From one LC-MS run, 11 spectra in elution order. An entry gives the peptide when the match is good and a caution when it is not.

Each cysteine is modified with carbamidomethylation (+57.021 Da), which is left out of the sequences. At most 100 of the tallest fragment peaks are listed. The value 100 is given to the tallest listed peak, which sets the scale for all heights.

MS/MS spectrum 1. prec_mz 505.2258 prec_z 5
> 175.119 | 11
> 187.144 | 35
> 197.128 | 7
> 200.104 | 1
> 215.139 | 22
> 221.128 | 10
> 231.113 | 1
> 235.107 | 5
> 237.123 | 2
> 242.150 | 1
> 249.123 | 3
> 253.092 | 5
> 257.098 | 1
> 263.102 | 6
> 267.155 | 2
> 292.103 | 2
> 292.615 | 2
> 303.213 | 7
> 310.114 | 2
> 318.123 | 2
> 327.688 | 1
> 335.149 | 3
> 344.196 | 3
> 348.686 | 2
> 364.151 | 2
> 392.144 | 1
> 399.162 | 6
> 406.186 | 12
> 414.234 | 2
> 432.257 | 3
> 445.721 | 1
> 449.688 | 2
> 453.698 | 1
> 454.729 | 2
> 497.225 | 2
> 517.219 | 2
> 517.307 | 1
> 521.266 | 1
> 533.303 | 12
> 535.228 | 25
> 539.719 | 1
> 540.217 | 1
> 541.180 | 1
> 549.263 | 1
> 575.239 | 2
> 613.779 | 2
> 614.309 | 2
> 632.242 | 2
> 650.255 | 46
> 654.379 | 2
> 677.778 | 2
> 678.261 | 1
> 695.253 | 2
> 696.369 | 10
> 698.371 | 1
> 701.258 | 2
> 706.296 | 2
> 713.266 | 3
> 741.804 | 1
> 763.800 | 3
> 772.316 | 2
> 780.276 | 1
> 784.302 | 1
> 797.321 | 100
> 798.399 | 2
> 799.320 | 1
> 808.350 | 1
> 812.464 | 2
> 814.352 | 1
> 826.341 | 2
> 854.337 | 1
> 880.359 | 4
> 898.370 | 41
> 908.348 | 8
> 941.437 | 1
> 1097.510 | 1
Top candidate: AGDHCATAIHDFEGDQTYTEKR [90%]
Share of listed intensity explained: 14%
Bond coverage: 13 of 21
Protein match: Intracellular protease/amidase/DJ-1/PfpI family (Rmet_0310, Q1LRN0)
Peaks accounted for: 175.119 y1 | 303.213 y2 | 432.257 y3 | 533.303 y4 | 267.155 y4^2+ | 696.369 y5 | 348.686 y5^2+ | 1097.510 y9 | 549.263 y9^2+ | 613.779 y10^2+ | 541.180 b5 | 713.266 b7 | 784.302 b8 | 575.239 b11^2+ | 741.804 b14^2+ | 799.320 b15^2+ | 454.729 y7-NH3^2+ | 695.253 b7-H2O | 854.337 b16-H2O^2+

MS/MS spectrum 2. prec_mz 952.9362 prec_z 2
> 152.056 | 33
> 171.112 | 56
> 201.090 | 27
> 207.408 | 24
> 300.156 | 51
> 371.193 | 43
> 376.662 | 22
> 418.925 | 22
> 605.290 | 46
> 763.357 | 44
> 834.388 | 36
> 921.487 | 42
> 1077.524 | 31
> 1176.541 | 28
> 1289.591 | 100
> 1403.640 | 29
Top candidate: AVEAMNPDATAASASADANK [90%]
Share of listed intensity explained: 69%
Bond coverage: 9 of 19
Protein match: Transcriptional regulator, GntR family (Rmet_3629, Q1LH75)
Peaks accounted for: 605.290 y6 | 763.357 y8 | 834.388 y9 | 1077.524 y12 | 1289.591 y14 | 1403.640 y15 | 171.112 b2 | 300.156 b3 | 371.193 b4

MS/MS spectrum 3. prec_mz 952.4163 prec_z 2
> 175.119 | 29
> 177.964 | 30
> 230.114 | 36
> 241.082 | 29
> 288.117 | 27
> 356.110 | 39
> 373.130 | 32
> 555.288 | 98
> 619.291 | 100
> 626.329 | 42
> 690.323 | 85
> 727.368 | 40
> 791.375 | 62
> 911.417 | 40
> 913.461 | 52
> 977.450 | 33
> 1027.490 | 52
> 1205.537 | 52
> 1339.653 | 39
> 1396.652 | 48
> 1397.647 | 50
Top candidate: QEDAGPTNNWTAPAEM[Oxidation]R [90%]
Share of listed intensity explained: 78%
Bond coverage: 6 of 16
Protein match: Phosphoenolpyruvate carboxykinase [GTP] (pckG, Q1LHC7)
Peaks accounted for: 175.119 y1 | 619.291 y5 | 690.323 y6 | 791.375 y7 | 977.450 y8 | 1205.537 y10 | 555.288 y5-CH4SO | 626.329 y6-CH4SO | 727.368 y7-CH4SO | 1027.490 y9-CH4SO | 1396.652 y13-CH4SO | 241.082 b2-NH3 | 356.110 b3-NH3 | 230.114 a2 | 1397.647 y13-CH4SO isotope

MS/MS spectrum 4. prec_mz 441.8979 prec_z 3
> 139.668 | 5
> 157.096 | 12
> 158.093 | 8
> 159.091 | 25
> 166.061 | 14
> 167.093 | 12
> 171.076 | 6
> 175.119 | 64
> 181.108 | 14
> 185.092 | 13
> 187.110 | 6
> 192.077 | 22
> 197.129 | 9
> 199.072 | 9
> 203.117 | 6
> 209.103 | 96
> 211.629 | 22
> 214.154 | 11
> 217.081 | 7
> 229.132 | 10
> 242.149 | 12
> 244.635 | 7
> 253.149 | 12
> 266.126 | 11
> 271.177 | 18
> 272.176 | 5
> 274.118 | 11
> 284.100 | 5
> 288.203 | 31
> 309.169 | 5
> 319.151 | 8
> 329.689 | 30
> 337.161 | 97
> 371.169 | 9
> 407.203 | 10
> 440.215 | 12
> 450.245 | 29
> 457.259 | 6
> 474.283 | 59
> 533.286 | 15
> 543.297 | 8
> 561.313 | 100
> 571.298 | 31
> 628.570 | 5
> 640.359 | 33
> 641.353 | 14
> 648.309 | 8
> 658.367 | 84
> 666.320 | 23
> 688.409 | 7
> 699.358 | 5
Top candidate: AHQLTDPSWLR [99%]
Share of listed intensity explained: 79%
Bond coverage: 8 of 10
Protein match: ATP-ase (Rmet_2638, Q1LK11)
Peaks accounted for: 175.119 y1 | 288.203 y2 | 474.283 y3 | 561.313 y4 | 658.367 y5 | 329.689 y5^2+ | 209.103 b2 | 337.161 b3 | 450.245 b4 | 666.320 b6 | 158.093 y1-NH3 | 271.177 y2-NH3 | 457.259 y3-NH3 | 229.132 y3-NH3^2+ | 640.359 y5-H2O | 319.151 b3-H2O | 533.286 b5-H2O | 648.309 b6-H2O | 181.108 a2 | 309.169 a3 | 157.096 int(PS-CO) | 185.092 int(PS) | 199.072 int(TD-H2O) | 214.154 int(QL-CO) | 217.081 int(TD) | 242.149 int(QL) | 266.126 int(HQ) | 274.118 int(SW) | 371.169 int(PSW) | 159.091 imm. W

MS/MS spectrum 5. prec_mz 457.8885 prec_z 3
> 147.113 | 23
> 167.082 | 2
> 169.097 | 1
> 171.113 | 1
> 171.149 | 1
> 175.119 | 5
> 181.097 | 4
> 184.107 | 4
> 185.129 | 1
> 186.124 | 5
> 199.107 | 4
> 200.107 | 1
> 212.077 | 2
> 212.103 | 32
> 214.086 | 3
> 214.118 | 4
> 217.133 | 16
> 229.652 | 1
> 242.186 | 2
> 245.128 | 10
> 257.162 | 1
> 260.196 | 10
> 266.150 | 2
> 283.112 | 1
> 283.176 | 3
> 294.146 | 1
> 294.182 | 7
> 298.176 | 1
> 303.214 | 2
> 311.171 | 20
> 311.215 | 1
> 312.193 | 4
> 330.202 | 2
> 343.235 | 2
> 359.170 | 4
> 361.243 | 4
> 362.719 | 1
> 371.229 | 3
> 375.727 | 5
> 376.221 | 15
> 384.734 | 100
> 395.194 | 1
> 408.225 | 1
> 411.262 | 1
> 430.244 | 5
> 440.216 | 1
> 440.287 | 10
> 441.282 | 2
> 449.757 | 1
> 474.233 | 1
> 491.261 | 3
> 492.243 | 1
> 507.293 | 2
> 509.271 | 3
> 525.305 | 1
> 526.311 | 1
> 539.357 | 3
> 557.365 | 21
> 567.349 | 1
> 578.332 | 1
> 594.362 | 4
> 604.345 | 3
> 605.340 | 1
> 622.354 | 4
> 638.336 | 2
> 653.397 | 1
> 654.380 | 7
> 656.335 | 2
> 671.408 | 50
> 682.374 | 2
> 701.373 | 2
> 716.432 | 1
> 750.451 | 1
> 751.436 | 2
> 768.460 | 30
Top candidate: GGVFM[Oxidation]YPWDKR [90%]
Share of listed intensity explained: 4%
Bond coverage: 4 of 10
Protein match: Fructose-1,6-bisphosphatase class 1 1 (fbp1, Q1LQ15)
Peaks accounted for: 175.119 y1 | 303.214 y2 | 701.373 y5 | 214.118 b3 | 294.146 y4-NH3^2+ | 186.124 a3
Likely also present: FPNVPTLK [z=2] - 147.113 y1 | 245.128 b2 | 260.196 y2 | 359.170 b3 | 361.243 y3 | 557.365 y5 | 671.408 y6 | 768.460 y7

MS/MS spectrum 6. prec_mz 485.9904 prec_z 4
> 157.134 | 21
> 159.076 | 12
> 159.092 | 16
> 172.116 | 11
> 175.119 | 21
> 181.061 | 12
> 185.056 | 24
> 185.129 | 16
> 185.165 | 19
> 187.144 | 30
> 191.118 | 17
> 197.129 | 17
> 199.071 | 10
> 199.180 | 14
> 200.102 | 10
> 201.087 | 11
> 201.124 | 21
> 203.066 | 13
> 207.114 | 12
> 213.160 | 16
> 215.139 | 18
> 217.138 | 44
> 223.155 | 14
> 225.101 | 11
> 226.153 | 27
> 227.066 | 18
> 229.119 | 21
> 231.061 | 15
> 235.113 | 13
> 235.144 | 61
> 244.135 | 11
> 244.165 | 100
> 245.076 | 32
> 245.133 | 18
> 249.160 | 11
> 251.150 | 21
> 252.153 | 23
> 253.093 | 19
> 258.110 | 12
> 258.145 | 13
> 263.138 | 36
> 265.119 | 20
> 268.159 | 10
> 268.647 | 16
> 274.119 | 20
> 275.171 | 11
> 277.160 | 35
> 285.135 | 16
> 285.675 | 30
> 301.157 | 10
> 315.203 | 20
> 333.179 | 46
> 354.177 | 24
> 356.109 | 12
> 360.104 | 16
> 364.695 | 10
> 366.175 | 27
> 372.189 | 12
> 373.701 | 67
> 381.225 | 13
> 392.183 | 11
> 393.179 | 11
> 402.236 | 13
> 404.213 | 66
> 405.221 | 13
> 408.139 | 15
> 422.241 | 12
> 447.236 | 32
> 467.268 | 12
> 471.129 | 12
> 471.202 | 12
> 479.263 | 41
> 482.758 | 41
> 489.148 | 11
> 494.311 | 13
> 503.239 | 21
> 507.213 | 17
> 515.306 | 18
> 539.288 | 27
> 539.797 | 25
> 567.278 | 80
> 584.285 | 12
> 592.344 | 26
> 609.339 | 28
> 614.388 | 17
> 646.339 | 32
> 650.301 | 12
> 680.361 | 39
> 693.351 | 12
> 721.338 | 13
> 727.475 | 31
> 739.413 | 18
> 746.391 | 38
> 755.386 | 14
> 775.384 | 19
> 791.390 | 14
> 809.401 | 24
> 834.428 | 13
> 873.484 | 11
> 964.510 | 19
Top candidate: VYEDEDLLAFHDIHPK [99%]
Share of listed intensity explained: 31%
Bond coverage: 11 of 15
Protein match: Diadenosine tetraphosphate (Ap4A) hydrolase or other HIT (Histidine triad) family hydrolase (Rmet_3238, Q1LIB6)
Peaks accounted for: 244.165 y2 | 381.225 y3 | 191.118 y3^2+ | 494.311 y4 | 609.339 y5 | 746.391 y6 | 373.701 y6^2+ | 447.236 y7^2+ | 964.510 y8 | 482.758 y8^2+ | 539.288 y9^2+ | 775.384 y13^2+ | 263.138 b2 | 392.183 b3 | 507.213 b4 | 226.153 y2-H2O | 364.695 y6-H2O^2+ | 245.133 b2-H2O | 235.144 a2 | 360.104 int(DED) | 408.139 int(YED) | 471.202 int(AFHD) | 489.148 int(EDED) | 503.239 int(HDIH)
Likely also present: MLIVLSPAK [z=2] - 315.203 y3 | 402.236 y4 | 614.388 y6 | 727.475 y7

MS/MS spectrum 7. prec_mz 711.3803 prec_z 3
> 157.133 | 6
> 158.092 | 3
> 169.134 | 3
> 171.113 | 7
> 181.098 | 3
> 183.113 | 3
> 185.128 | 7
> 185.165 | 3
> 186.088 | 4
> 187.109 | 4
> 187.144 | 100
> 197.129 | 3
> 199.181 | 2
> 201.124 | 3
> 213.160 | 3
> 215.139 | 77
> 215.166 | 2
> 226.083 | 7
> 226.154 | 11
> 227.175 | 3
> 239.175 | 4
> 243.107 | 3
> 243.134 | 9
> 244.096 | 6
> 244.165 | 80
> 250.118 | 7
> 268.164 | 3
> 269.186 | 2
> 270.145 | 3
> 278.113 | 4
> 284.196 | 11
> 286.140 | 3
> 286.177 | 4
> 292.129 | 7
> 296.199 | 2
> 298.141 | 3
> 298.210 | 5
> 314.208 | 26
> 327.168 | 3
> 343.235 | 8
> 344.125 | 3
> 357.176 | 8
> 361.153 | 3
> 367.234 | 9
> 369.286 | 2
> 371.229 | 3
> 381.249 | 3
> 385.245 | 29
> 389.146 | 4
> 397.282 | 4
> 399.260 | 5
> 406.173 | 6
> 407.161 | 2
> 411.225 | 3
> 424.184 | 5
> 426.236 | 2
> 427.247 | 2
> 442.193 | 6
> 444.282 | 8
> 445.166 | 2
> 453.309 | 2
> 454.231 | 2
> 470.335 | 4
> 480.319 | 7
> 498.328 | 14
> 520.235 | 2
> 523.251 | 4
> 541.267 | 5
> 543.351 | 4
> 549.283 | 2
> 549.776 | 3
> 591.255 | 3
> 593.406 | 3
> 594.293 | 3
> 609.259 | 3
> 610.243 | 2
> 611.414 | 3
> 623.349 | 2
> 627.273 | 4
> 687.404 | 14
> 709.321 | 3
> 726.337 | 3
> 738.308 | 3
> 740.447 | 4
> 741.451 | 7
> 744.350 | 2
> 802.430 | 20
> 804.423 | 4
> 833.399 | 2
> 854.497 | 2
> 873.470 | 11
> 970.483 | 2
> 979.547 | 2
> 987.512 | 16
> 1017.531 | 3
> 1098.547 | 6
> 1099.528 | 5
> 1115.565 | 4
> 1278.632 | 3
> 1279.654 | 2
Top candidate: TLVAILENYQNADGSVTVPK [99%]
Share of listed intensity explained: 78%
Bond coverage: 15 of 19
Protein match: Serine--tRNA ligase (serS, Q1LQJ5)
Peaks accounted for: 244.165 y2 | 343.235 y3 | 444.282 y4 | 543.351 y5 | 687.404 y7 | 802.430 y8 | 873.470 y9 | 987.512 y10 | 1115.565 y11 | 1278.632 y12 | 215.139 b2 | 314.208 b3 | 385.245 b4 | 498.328 b5 | 611.414 b6 | 854.497 b8 | 226.154 y2-H2O | 970.483 y10-NH3 | 1098.547 y11-NH3 | 549.283 y11-H2O^2+ | 549.776 y11-NH3^2+ | 197.129 b2-H2O | 296.199 b3-H2O | 367.234 b4-H2O | 480.319 b5-H2O | 593.406 b6-H2O | 187.144 a2 | 470.335 a5 | 157.133 int(AI-CO) | 158.092 int(NA-CO) | 171.113 int(VA) | 183.113 int(VT-H2O) | 185.128 int(AI) | 185.165 int(LV-CO) | 186.088 int(NA) | 187.109 int(SV) | 199.181 int(IL-CO) | 201.124 int(VT) | 213.160 int(LV) | 227.175 int(IL) | 243.107 int(QN) | 243.134 int(LE) | 250.118 int(NY-CO) | 278.113 int(NY) | 284.196 int(LVA) | 292.129 int(YQ) | 357.176 int(LEN) | 397.282 int(LVAI) | 406.173 int(NYQ)

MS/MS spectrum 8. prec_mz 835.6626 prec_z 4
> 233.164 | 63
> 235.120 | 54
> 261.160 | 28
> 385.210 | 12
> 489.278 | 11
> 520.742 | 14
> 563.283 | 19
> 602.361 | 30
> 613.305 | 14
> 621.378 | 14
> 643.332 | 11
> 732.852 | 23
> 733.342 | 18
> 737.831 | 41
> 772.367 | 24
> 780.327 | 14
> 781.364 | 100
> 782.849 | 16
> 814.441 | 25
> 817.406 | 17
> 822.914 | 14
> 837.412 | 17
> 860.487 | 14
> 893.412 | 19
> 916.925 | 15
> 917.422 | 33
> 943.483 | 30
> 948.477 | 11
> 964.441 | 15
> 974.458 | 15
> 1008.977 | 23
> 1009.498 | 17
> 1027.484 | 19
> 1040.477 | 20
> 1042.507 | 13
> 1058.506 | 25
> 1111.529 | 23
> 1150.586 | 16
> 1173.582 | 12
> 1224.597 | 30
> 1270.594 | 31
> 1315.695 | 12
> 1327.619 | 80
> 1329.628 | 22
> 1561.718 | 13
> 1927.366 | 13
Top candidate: LFANNEVHDIAVAIGVDPHGPDDEPDLSNLR [90%]
Share of listed intensity explained: 59%
Bond coverage: 13 of 30
Protein match: DNA topoisomerase 4 subunit B (parE, Q1LKC8)
Peaks accounted for: 489.278 y4 | 602.361 y5 | 814.441 y7 | 943.483 y8 | 1058.506 y9 | 1270.594 y11 | 1327.619 y12 | 1561.718 y14 | 781.364 y14^2+ | 916.925 y17^2+ | 1008.977 y19^2+ | 1150.586 y22^2+ | 261.160 b2 | 1040.477 b9 | 520.742 b9^2+ | 1224.597 b11 | 772.367 y14-H2O^2+ | 233.164 a2 | 235.120 int(PH) | 385.210 int(IGVD)

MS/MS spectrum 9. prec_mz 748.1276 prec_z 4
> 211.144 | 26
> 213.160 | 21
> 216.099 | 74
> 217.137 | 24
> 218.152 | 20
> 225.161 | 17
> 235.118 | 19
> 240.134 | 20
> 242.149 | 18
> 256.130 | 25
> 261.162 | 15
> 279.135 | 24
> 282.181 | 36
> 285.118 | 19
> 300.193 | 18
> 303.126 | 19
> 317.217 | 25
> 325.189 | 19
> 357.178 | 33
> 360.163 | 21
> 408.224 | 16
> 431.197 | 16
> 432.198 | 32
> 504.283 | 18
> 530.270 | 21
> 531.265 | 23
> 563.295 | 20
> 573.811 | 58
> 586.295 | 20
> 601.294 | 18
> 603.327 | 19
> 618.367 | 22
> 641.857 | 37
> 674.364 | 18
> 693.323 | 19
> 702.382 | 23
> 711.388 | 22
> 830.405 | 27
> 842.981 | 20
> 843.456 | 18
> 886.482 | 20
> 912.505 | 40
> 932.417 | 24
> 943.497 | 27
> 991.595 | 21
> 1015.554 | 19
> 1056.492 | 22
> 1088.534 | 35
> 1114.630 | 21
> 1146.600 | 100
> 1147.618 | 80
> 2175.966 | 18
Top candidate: TNSVDSTHAAYASPALGSIPHFFGLMIGK [90%]
Share of listed intensity explained: 39%
Bond coverage: 9 of 28
Protein match: Extra-cytoplasmic Solute Receptor (bug, Q1LME6)
Peaks accounted for: 317.217 y3 | 618.367 y6 | 912.505 y8 | 1146.600 y10 | 573.811 y10^2+ | 702.382 y13^2+ | 842.981 y16^2+ | 886.482 y17^2+ | 216.099 b2 | 303.126 b3 | 693.323 b21^3+ | 300.193 y3-NH3 | 285.118 b3-H2O | 242.149 int(ALG) | 256.130 int(ASP) | 282.181 int(PAL)

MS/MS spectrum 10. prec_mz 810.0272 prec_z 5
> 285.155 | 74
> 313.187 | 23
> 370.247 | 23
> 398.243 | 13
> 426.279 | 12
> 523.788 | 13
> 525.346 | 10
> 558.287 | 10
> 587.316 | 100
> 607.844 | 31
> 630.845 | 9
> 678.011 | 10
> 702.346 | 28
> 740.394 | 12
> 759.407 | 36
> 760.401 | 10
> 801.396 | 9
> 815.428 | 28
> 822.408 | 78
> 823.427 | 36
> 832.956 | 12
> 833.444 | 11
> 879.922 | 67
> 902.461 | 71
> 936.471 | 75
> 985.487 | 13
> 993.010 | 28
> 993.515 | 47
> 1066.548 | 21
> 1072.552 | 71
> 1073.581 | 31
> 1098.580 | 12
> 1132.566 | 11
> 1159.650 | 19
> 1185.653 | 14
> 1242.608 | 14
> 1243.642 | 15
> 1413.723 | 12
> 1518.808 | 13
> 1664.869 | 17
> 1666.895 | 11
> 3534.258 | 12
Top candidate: AVNIPTDQQILHILTQEFIIDGQEDVREPIGMSGIR [60%]
Peaks accounted for: 607.844 y11^2+ | 822.408 y15^2+ | 879.922 y16^2+ | 936.471 y17^2+ | 993.010 y18^2+ | 1066.548 y19^2+ | 285.155 b3 | 398.243 b4 | 1098.580 y10-NH3 | 370.247 a4 | 993.515 y18^2+ isotope

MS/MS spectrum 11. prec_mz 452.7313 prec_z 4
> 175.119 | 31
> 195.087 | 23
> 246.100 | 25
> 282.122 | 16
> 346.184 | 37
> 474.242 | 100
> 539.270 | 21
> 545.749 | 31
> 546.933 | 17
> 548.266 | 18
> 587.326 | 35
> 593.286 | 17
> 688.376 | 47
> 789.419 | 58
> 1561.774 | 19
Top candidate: IGSHTTVEGHTTIGAGNR [90%]
Share of listed intensity explained: 74%
Bond coverage: 6 of 17
Protein match: Acyl-[acyl-carrier-protein]--UDP-N-acetylglucosamine O-acyltransferase (lpxA, Q1LNE6)
Peaks accounted for: 175.119 y1 | 346.184 y3 | 474.242 y5 | 587.326 y6 | 688.376 y7 | 789.419 y8 | 548.266 y11-NH3^2+ | 195.087 int(GH) | 282.122 int(GSH)

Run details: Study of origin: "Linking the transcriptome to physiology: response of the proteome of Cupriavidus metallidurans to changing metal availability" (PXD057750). Material from Cupriavidus metallidurans CH34 was analysed. Conditions of this sample: medium: Tris-buffered mineral salt medium with sodium gluconate. Peptides were produced with trypsin as the protease. Acquired on Orbitrap Exploris 480 with HCD.